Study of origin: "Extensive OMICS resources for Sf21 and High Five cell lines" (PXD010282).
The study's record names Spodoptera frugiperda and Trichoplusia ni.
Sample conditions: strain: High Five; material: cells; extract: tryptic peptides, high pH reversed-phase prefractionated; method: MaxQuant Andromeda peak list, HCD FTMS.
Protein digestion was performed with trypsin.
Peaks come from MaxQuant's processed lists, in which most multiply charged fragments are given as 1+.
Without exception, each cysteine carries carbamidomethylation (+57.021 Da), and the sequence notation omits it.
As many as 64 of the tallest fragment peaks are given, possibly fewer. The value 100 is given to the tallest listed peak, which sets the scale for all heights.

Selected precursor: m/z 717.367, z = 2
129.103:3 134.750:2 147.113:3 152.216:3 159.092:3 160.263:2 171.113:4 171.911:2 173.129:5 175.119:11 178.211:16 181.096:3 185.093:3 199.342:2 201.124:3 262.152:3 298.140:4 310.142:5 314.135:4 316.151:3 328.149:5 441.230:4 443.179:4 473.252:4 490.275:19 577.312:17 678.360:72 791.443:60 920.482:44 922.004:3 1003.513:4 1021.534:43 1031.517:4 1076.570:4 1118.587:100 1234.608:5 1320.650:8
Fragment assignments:
  175.12 y1
  490.28 y4
  577.31 y5
  678.36 y6
  791.44 y7
  920.48 y8
  1021.53 y9
  1118.59 y10
  1320.65 y12
  201.12 b2
  316.15 b3
  473.25 y4-NH3
  1003.51 y9-H2O
  298.14 b3-H2O
  173.13 a2
  185.09 int. SP
  310.14 int. PTE-H2O
  314.14 int. DPT
  328.15 int. PTE
  443.18 int. DPTE
Candidate: LSDPTELTSPAFR (confidence 99%)
Mods: none
Calculated mass: 1432.7198 Da
Bonds covered: 10 of 12
Protein: Renin receptor (LOC113496332, A0A7E5VSQ5)
Position in protein: 137-149
Protein's organism: Trichoplusia ni